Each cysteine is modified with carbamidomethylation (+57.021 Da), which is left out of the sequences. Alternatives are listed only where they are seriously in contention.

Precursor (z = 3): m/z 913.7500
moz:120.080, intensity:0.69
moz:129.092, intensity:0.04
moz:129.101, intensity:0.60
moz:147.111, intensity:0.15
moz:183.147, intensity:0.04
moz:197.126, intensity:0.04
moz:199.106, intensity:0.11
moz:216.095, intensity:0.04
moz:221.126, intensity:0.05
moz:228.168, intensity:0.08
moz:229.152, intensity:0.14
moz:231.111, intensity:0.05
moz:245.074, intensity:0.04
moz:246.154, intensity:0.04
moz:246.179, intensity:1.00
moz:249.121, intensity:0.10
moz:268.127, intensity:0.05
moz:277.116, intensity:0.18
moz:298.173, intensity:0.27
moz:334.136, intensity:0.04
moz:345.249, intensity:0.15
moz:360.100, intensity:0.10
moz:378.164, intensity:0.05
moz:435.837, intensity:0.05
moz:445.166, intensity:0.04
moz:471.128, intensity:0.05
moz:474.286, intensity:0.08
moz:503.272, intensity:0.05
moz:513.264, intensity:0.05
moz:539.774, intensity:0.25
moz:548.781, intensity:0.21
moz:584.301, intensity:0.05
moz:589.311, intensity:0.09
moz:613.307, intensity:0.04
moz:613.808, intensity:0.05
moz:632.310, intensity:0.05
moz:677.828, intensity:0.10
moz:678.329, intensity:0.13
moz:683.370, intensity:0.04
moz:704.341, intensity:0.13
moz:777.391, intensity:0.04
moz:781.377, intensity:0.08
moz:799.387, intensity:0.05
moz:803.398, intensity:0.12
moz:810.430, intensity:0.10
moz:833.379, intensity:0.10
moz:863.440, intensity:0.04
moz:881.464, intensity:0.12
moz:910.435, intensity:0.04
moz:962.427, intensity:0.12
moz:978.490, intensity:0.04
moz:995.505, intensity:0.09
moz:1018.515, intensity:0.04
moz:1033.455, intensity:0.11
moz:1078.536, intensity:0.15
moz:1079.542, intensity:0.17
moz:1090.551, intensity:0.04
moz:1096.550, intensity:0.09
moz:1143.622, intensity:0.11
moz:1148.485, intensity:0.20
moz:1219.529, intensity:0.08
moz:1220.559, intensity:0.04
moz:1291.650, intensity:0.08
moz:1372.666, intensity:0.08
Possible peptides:
- TPVPSTVQANTFEFADAEEDDEVKV selected as M+1 (prob. 0.90)
Formula: C119H180N28O46
Monoisotopic mass: 2737.2607 Da
Intensity explained: 66%
Protein match: Cdc42 effector protein 1 (CDC42EP1, Q00587)
Location: 367-391
Taxon: Homo sapiens
Order not fixed by the main ion series: T1-P2, P4-Q8, F12-E13, K24-V25
Assignments: 120.080 (F immonium); 197.126 (internal-PV); 199.106 (b(2)); 216.095 (internal-NT); 221.126 (internal-TF-CO); 228.168 (y(2)-H2O); 229.152 (y(2)-NH3); 231.111 (internal-TF-H2O); 245.074 (internal-ED); 246.179 (y(2)); 249.121 (internal-TF); 277.116 (internal-FE); 298.173 (b(3)); 334.136 (internal-FAD); 345.249 (y(3)); 360.100 (internal-EDD); 378.164 (internal-TFE); 474.286 (y(4)); 513.264 (internal-PSTVQ); 584.301 (internal-PSTVQA); 589.311 (y(5)); 704.341 (y(6)); 810.430 (b(8)); 833.379 (y(7)); 863.440 (b(9)-H2O); 881.464 (b(9)); 962.427 (y(8)); 978.490 (b(10)-NH3); 995.505 (b(10)); 1033.455 (y(9)); 1078.536 (b(11)-H2O); 1079.542 (b(11)-NH3); 1096.550 (b(11)); 1148.485 (y(10)); 1219.529 (y(11)); 1372.666 (b(13))

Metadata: Taxonomy: Homo sapiens. Fragmentation was done with HCD.